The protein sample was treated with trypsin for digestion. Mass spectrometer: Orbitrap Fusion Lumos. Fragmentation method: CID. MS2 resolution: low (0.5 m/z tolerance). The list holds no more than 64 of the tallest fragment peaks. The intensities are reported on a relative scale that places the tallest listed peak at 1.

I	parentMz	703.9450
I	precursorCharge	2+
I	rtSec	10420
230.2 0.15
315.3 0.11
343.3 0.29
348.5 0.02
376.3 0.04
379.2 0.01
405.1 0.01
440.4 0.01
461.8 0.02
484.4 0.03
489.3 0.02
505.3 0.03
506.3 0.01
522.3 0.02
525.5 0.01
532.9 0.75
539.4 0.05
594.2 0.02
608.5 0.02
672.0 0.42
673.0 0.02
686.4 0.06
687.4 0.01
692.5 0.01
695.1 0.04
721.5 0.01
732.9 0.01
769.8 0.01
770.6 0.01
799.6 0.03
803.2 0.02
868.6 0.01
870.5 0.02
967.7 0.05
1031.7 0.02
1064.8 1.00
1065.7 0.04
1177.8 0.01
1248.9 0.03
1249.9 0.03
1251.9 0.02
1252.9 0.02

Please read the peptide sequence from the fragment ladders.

Precursor m/z = 703.9450, charge = 2+, neutral mass = 1405.875 Da.

With water plus a proton (19.018) as the starting point, the y ladder from the C-terminus reads:
y1 376.3: +357.3 = K(+229.16)
y2 539.4: +163.1 = Y
y3 686.4: +147.0 = F
y4 799.6: +113.2 = L/I
y6 967.7: +168.1 = a gap, perhaps A + P
y7 1064.8: +97.1 = P
From: last y ion; to: whole peptide (MH+); difference: 342.1 = L/I with the terminal +229.16

b series read N-terminus first; origin at a proton (1.007):
b1 343.3: +342.3 = L/I with the terminal +229.16
b2 440.4: +97.1 = P
b? 721.5: +281.1 = a gap, not read here
b? 868.6: +147.1 = F
b? 1031.7: +163.1 = Y
The whole peptide (MH+ - H2O) lies 357.2 above the last b ion, matching K(+229.16)

Reading, N- to C-terminus: [TMT6plex]-LP<168.1>LFYK[TMT6plex] (unresolved stretches are given as masses). Leu and Ile weigh the same, so both are written L.

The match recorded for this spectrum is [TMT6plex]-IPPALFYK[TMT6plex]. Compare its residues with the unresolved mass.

PA weighs 168.090, for the gap of 168.1.
Its calculated mass is 1405.874 Da, and the precursor gives 1405.875.

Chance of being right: 0.99
Identified fragments:
376.3 → y1
539.4 → y2
686.4 → y3
799.6 → y4
967.7 → y6
484.4 → y6^2
1064.8 → y7
532.9 → y7^2
343.3 → b1
440.4 → b2
721.5 → b5
868.6 → b6
1031.7 → b7
315.3 → a1
695.1 → p-H2O^2
687.4 → y3 isotope
1065.7 → y7 isotope